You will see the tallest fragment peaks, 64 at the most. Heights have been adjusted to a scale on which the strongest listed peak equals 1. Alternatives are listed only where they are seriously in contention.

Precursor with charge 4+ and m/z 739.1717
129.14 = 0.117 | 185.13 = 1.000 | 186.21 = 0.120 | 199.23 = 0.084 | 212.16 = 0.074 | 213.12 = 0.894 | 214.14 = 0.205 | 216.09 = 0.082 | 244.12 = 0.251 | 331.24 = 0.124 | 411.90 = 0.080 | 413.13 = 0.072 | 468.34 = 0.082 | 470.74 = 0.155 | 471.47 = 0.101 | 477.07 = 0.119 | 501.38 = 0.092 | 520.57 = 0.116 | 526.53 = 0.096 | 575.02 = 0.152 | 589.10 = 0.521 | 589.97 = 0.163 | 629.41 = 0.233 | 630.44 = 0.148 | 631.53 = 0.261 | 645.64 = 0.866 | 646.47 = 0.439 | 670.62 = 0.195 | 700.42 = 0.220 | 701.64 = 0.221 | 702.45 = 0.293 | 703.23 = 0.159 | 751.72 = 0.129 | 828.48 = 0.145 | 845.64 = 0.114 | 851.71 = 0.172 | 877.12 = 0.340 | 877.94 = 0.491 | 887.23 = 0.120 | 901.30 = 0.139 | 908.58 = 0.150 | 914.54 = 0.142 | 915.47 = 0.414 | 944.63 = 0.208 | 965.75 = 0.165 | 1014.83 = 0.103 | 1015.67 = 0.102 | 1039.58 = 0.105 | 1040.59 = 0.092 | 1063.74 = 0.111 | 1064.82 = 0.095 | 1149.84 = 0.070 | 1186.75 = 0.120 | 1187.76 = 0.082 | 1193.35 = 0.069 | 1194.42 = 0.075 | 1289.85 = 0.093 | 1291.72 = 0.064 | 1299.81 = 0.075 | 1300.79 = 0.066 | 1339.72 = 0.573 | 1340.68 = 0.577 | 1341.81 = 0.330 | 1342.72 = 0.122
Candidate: VILPPRPGPQPLVHIPEEGVQAGAGLSPK, probability 0.90
Modifications: none
Formula: C135H221N37O37
Monoisotopic mass: 2952.6549 Da
Cleavages seen: 11 of 28
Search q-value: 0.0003
Organism: Mus musculus
Precursor neutral mass: 2952.658 Da
Residues whose order the peaks leave open: V1-I2, P5-H14, P16-V20, G23-A24, G25-L26, P28-K29
Fragment assignments: 129.14 y1-H2O | 185.13 a2 | 212.16 b4^2 | 213.12 b2 | 244.12 y2 | 331.24 y3 | 501.38 y5 | 629.41 y7 | 700.42 y8 | 751.72 b14^2 | 828.48 y9 | 877.12 y26^3 | 914.54 y27^3 | 1063.74 b20^2 | 1339.72 y14 | 1340.68 y14 M+1

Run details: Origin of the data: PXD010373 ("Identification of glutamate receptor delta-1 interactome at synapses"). Sample source (organism): Mus musculus. Experimental condition: strain: Swiss; material: brain synaptic membrane fraction; time: postnatal day 15; extract: immunoprecipitation, on-bead tryptic digest. Enzyme: trypsin. Precursors were fragmented using HCD; instrument: Orbitrap Fusion Lumos. Fragment m/z values are accurate only to about 0.5.